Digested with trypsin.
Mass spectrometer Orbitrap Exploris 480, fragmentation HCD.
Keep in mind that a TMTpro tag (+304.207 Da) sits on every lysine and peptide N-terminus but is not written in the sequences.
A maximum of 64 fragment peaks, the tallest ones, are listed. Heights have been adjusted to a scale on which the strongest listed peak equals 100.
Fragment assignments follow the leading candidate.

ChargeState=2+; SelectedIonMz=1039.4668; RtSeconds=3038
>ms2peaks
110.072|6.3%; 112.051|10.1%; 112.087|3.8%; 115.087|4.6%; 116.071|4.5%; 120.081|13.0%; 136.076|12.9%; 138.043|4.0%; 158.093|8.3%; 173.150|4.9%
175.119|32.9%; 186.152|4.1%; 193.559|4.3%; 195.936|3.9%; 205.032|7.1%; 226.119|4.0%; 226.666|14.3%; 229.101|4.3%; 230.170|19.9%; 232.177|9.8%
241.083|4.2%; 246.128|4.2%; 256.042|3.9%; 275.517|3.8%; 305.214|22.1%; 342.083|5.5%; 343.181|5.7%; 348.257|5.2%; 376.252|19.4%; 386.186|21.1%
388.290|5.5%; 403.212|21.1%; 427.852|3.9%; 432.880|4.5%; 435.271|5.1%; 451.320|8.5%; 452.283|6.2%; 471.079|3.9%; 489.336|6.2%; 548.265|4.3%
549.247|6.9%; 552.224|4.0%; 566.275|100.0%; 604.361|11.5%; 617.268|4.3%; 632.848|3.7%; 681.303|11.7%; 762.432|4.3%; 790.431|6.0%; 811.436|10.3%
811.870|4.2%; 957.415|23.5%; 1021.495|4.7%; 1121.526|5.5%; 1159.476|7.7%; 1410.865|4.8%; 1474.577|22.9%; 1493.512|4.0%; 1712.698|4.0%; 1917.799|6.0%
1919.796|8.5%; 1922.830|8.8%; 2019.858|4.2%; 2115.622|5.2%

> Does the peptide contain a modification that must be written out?
No, nothing to report.

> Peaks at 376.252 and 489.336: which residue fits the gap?
The match is leucine or isoleucine (L/I): gap 113.084, residue mass 113.084.

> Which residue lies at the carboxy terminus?
The residue is arginine (R).

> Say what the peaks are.
imm(R-NH3) (112.087), imm(F) (120.081), imm(Y) (136.076), y1-NH3+ (158.093), y1+ (175.119), int. PM (229.101), whole tag (305.214), a1+ (348.257), b1+ (376.252), y3-NH3+ (386.186), y3+ (403.212), b2+ (489.336), y4-H2O+ (548.265), y4-NH3+ (549.247), y4+ (566.275), b3+ (604.361), y5+ (681.303), a5+ (762.432), b5+ (790.431), y7+ (957.415), b8+ (1121.526), y9+ (1159.476), y12+ (1474.577)

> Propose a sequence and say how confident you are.
ALDGEESDFEDYPMR
Chance of being right: 99%

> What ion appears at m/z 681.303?
That's y5+ at m/z 681.303, in other words the last 5 residues (DYPMR), charge 1+.

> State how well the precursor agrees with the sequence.
The calculated m/z equals 1039.4708; accordingly, the error equals -3.9 ppm.

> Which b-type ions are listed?
b1, b2, b3, b5 and b8.